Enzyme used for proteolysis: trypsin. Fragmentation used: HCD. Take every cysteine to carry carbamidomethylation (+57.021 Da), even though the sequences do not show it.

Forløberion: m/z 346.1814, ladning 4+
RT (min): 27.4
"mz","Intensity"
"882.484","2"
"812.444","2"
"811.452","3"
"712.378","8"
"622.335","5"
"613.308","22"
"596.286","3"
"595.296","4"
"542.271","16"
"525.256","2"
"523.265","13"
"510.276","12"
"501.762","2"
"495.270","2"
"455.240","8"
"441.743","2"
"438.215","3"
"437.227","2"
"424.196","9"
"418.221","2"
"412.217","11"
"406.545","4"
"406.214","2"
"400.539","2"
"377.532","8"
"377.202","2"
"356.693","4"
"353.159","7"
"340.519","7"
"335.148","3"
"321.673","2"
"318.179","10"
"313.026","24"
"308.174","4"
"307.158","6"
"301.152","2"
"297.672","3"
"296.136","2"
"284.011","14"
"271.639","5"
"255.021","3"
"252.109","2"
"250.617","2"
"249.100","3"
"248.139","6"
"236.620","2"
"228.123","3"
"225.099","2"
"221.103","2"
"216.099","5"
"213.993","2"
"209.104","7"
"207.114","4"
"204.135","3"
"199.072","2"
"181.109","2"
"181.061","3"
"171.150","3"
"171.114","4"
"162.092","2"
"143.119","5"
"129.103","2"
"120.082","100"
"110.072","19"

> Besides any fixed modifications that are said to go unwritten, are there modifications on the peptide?
Modifications to report: none.

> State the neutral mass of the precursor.
Applying (m/z − 1.00728) × 4 yields 1380.696 Da.

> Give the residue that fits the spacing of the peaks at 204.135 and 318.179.
The two peaks differ by 114.044; this matches asparagine (N), residue mass 114.043.

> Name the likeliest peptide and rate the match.
FSQHAVVASHNGK
Assignment confidence: 99%

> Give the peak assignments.
110.072: immonium H
120.082: immonium F
129.103: y1-H2O
143.119: int AV-CO
171.114: int AV
181.109: int HA-CO
204.135: y2
207.114: a2
209.104: int HA
216.099: int SQ
225.099: int SH
228.123: y4++
250.617: b4++
252.109: int HN
271.639: y5++
296.136: int ASH
301.152: y3-NH3
307.158: y6++
308.174: int HAV
318.179: y3
335.148: int SQH-H2O
340.519: y10+++
353.159: int SQH
356.693: y7++
412.217: y12+++
424.196: int SQHA
437.227: y4-H2O
438.215: y4-NH3
441.743: y9++
455.240: y4
501.762: y10-NH3++
510.276: y10++
542.271: y5
595.296: y6-H2O
596.286: y6-NH3
613.308: y6
712.378: y7
811.452: y8
882.484: y9

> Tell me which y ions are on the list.
y2, y3, y4, y5, y6, y7, y8, y9, y10 and y12.